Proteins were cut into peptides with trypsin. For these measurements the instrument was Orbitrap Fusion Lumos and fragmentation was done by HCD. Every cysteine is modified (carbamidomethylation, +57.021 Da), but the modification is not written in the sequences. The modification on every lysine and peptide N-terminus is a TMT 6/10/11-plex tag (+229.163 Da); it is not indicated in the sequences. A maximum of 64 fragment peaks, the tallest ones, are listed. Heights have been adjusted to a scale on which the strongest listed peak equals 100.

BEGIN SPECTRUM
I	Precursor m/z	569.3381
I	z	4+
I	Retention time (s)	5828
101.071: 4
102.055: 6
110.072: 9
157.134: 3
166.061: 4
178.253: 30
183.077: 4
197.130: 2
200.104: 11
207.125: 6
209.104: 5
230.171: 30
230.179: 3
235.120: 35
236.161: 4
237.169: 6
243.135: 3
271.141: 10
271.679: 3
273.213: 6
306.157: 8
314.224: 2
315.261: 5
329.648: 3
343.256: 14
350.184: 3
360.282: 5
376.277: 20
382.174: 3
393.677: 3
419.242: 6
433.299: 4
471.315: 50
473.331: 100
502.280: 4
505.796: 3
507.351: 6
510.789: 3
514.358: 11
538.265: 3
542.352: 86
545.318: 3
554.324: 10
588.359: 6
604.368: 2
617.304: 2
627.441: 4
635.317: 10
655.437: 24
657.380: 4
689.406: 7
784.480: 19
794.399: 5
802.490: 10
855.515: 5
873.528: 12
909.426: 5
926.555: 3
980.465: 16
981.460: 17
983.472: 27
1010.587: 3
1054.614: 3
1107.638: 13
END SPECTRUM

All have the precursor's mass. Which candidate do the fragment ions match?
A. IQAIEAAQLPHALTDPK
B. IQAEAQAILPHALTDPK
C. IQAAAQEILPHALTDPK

Best fit: A

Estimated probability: 0.99
Marked peaks: 376.277 = y1+, 473.331 = y2+, 237.169 = y2++, 588.359 = y3+, 689.406 = y4+, 802.490 = y5+, 873.528 = y6+, 1010.587 = y7+, 505.796 = y7++, 1107.638 = y8+, 554.324 = y8++, 343.256 = b1+, 471.315 = b2+, 542.352 = b3+, 655.437 = b4+, 784.480 = b5+, 855.515 = b6+, 926.555 = b7+, 1054.614 = b8+, 545.318 = y8-H2O++, 315.261 = a1+, 514.358 = a3+, 627.441 = a4+, 200.104 = int. QA, 207.125 = int. PH-CO, 209.104 = int. HA, 235.120 = int. PH, 243.135 = int. IE, 271.141 = int. AAQ, 306.157 = int. PHA, 419.242 = int. LPHA, 635.317 = int. PHALTD, 101.071 = Imm-Q, 102.055 = Imm-E, 110.072 = Imm-H, 230.171 = tag ion